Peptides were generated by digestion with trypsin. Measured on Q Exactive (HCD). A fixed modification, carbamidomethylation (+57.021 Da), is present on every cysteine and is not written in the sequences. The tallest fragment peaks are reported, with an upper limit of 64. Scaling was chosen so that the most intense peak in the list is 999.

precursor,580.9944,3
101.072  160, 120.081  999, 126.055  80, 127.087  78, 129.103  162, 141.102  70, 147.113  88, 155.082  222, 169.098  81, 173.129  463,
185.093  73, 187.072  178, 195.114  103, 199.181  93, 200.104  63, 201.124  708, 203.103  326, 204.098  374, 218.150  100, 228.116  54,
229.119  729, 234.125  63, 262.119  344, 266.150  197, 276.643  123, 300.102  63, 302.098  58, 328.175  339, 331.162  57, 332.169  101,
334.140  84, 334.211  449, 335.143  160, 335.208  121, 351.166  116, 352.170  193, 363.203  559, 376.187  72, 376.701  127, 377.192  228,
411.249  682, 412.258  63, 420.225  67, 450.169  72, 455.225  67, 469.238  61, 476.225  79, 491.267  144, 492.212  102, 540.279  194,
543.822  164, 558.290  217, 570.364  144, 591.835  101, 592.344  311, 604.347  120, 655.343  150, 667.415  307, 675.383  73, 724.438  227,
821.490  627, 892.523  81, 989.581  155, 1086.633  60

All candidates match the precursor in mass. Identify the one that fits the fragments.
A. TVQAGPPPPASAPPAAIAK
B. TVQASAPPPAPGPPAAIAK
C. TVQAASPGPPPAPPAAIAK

B - TVQASAPPPAPGPPAAIAK.

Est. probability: 99%
Assignments: 101.072: imm. Q | 127.087: int(PG-28) | 129.103: y(1)-18 | 141.102: int(AP-28) | 147.113: y(1) | 155.082: int(PG) | 169.098: int(AP) | 173.129: a(2) | 195.114: int(PP) | 200.104: int(QA) | 201.124: b(2) | 218.150: y(2) | 266.150: int(APP) | 334.211: y(7)(2+) | 363.203: int(APPP) | 411.249: y(9)(2+) | 420.225: int(PPAPG) | 469.238: b(5)-18 | 540.279: b(6)-18 | 543.822: y(12)(2+) | 558.290: b(6) | 570.364: y(6) | 592.344: y(13)(2+) | 655.343: b(7) | 667.415: y(7) | 724.438: y(8) | 821.490: y(9) | 892.523: y(10) | 989.581: y(11) | 1086.633: y(12)